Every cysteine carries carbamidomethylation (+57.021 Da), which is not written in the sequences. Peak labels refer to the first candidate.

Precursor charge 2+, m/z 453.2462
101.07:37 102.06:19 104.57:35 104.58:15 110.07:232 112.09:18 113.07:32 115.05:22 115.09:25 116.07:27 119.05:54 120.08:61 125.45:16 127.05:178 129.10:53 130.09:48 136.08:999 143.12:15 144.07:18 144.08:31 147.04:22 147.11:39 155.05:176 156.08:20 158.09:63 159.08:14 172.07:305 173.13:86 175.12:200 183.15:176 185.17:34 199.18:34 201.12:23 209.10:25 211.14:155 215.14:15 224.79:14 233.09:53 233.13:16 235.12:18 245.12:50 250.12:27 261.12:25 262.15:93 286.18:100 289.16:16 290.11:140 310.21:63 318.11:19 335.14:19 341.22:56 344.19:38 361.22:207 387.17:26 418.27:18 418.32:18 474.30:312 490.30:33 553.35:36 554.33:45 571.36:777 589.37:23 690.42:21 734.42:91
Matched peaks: 175.12: y1 +R, 262.15: y2 +S, 361.22: y3 +V, 474.30: y4 +I, 571.36: y5 +P, 286.18: y5++, 734.42: y6 +Y, 172.07: b2 +GN, 335.14: b3 +Y, 158.09: y1-NH3, 245.12: y2-NH3, 344.19: y3-NH3, 553.35: y5-H2O, 554.33: y5-NH3, 155.05: b2-NH3, 318.11: b3-NH3, 144.08: a2, 183.15: int. PI-CO, 211.14: int. PI, 233.13: int. YP-CO, 261.12: int. YP, 310.21: int. PIV, 112.09: R-NH3 immonium, 136.08: Y immonium
Putative peptide: GNYPIVSR (99%)
PTMs: none
Formula: C40H64N12O12
Calculated mass: 904.4767 Da
Precursor mass error: +1.3 ppm
Backbone bonds with an ion: 6 of 7
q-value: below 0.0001
Protein: Phosphoenolpyruvate synthase (ppsA, A0ABR4RGW5)
Residues: 244-251
Organism: Bordetella bronchiseptica
Precursor neutral mass: 904.478 Da
Residues the ladder does not order: G1-N2

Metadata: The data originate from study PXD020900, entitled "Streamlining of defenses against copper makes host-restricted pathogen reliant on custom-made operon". Origin (species): Bordetella bronchiseptica. Digestion: trypsin. The spectra were recorded on Q Exactive.